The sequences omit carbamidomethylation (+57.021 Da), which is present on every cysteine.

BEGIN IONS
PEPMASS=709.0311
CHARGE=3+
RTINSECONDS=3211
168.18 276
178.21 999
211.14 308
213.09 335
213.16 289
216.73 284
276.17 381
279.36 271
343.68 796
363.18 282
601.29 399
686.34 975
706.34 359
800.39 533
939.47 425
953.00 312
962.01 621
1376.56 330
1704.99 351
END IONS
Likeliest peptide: LVTEQQVLDAVENPPTDTR
Certainty: 0.60
Other contenders: none
Ions assigned: {"276.17": "y2 +TR", "686.34": "y6", "343.68": "y6²⁺", "800.39": "y7 +N", "213.16": "b2 +LV"}

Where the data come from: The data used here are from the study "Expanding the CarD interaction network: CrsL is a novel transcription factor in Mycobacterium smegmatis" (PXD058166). Sample organism: Mycolicibacterium smegmatis. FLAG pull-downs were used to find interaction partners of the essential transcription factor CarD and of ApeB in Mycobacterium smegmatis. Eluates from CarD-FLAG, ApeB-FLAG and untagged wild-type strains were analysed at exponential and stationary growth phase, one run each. The sample: material: cells; genotype: CarD-FLAG; treatment: anhydrotetracycline induction; dose: 1 ng/mL anhydrotetracycline; time: stationary phase (24 h); medium: Middlebrook 7H9 with 0.2% glycerol and 0.05% Tween 80; extract: anti-FLAG immunoprecipitation eluate. The protease here was trypsin. Acquired on Orbitrap Fusion Lumos with HCD.